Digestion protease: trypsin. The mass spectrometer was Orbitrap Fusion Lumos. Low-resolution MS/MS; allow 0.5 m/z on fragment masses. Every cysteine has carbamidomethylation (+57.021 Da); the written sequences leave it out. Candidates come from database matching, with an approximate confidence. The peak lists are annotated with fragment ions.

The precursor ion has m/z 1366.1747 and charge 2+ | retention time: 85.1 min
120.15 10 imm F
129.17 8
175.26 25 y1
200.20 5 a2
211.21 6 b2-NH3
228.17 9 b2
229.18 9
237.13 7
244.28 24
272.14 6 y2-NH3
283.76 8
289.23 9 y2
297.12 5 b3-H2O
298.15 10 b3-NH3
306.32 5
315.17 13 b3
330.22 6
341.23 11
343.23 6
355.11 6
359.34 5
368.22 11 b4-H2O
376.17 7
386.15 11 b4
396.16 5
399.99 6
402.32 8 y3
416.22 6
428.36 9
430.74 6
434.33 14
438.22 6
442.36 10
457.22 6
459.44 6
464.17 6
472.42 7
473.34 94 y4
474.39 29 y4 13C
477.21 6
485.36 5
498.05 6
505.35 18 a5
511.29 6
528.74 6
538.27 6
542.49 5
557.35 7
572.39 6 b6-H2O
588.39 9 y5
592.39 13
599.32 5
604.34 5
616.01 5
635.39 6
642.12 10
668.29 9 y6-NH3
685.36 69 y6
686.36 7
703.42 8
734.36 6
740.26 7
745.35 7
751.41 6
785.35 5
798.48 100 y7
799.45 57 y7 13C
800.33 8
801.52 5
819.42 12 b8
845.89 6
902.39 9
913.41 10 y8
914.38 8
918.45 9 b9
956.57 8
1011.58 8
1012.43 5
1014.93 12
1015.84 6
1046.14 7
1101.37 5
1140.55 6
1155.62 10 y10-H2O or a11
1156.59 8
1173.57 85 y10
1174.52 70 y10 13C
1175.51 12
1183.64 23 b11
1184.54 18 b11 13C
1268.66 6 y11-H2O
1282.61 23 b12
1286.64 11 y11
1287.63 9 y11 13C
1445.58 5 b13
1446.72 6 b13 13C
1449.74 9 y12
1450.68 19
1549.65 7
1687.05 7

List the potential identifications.
VQSAFGNDVQHVYLPYDLPDALNR [very strong, 99%]

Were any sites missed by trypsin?
Missed cleavages: none.

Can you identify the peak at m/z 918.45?
At m/z 918.45: b9, corresponding to the first 9 residues (VQSAFGNDV), charge 1+.

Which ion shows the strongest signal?
The peak at m/z 798.48 belongs to y7, i.e. the last 7 residues (LPDALNR), charge 1+.